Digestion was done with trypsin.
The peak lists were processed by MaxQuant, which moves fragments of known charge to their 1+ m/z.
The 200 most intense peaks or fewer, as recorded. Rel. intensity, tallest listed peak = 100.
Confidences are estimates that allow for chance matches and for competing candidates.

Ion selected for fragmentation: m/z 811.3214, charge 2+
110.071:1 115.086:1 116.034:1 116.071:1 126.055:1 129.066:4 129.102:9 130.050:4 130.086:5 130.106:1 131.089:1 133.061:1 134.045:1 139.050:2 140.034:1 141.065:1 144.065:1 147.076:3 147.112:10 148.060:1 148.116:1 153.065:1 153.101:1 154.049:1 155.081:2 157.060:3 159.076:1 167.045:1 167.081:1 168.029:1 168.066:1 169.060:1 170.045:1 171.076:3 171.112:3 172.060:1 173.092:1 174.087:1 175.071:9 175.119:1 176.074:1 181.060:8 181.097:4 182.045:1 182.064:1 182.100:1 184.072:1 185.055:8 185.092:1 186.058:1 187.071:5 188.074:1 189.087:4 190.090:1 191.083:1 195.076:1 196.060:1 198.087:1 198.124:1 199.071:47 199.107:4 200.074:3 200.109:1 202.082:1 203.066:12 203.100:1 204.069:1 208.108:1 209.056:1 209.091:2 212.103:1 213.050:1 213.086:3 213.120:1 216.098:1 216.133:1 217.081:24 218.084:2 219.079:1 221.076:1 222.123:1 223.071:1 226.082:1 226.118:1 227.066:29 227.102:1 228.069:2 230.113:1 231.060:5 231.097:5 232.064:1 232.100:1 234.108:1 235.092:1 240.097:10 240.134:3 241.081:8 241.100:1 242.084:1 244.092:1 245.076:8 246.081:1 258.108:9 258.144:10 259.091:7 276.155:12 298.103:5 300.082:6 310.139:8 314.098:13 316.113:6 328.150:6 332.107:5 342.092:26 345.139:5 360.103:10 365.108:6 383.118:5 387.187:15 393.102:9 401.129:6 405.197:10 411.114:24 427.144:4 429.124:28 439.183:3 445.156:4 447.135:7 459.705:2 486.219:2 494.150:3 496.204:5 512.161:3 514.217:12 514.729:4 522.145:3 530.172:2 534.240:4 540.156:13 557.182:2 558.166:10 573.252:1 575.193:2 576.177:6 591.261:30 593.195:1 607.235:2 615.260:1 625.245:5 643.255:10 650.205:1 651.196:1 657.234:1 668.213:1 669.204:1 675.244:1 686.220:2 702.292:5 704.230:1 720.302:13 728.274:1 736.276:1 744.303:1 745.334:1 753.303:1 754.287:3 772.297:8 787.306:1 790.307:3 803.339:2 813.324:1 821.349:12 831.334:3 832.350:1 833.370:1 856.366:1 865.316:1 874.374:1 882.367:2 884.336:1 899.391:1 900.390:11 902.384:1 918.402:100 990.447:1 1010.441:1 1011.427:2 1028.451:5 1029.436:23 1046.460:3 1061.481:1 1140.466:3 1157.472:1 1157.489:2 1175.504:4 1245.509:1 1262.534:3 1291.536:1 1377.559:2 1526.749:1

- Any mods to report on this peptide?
  No modifications to list.

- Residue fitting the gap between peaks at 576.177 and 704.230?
  Spacing 128.053 -> glutamine (Q), residue mass 128.059.

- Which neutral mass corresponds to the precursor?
  Neutral mass: 1620.628 Da; formula: (m/z − 1.00728) × 2.

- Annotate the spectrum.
  129.102 [y1-H2O]; 130.086 [y1-NH3]; 130.106 [y1-H2O isotope]; 131.089 [y1-NH3 isotope]; 147.112 [y1]; 148.116 [y1 isotope]; 159.076 [internal EG-CO]; 169.060 [internal EG-H2O]; 171.112 [internal PT-CO]; 175.071 [internal DS-CO]; 176.074 [internal DS-CO isotope]; 181.097 [internal PT-H2O]; 182.100 [internal PT-H2O isotope]; 185.055 [internal DS-H2O]; 186.058 [internal DS-H2O isotope]; 187.071 [internal EG]; 188.074 [internal EG isotope]; 198.124 [internal QP-CO]; 199.107 [internal PT]; 200.109 [internal PT isotope]; 203.066 [internal DS]; 204.069 [internal DS isotope]; 213.086 [internal TE-H2O]; 217.081 [a2]; 218.084 [a2 isotope]; 226.118 [internal QP]; 227.066 [b2-H2O]; 228.069 [b2-H2O isotope]; 230.113 [internal EQ-CO]; 231.060 [internal DD]; 231.097 [internal TE]; 232.064 [internal DD isotope]; 232.100 [internal TE isotope]; 240.097 [internal EQ-H2O]; 241.081 [internal EE-H2O]; 241.100 [internal EQ-H2O isotope]; 242.084 [internal EE-H2O isotope]; 245.076 [b2]; 246.081 [b2 isotope]; 258.108 [internal EQ]; 258.144 [y2-H2O]; 259.091 [internal EE]; 276.155 [y2]; 298.103 [internal EGE-H2O]; 310.139 [internal PTE-H2O]; 316.113 [internal EGE]; 328.150 [internal PTE]; 332.107 [a3]; 342.092 [b3-H2O]; 345.139 [internal SEQ]; 360.103 [b3]; 387.187 [y3-H2O]; 405.197 [y3]; 429.124 [b4-H2O]; 445.156 [internal EGEE]; 447.135 [b4]; 459.705 [y8++]; 514.729 [y9-H2O++]; 534.240 [y4]; 558.166 [b5-H2O]; 573.252 [y5-H2O]; 576.177 [b5]; 591.261 [y5]; 643.255 [internal PTEGEE]; 686.220 [b6-H2O]; 702.292 [y6-H2O]; 704.230 [b6]; 720.302 [y6]; 803.339 [y7-H2O]; 821.349 [y7]; 900.390 [y8-H2O]; 918.402 [y8]; 1028.451 [y9-H2O]; 1029.436 [y9-NH3]; 1046.460 [y9]; 1157.489 [y10-H2O]; 1175.504 [y10]; 1245.509 [y11-NH3]; 1262.534 [y11]; 1377.559 [y12]

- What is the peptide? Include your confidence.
  EDDSEQPTEGEEEK
Confidence: very strong, 99%

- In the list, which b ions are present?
  b2, b3, b4, b5 and b6.

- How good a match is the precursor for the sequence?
  The calculated m/z is 811.3210, so the error is +0.5 ppm.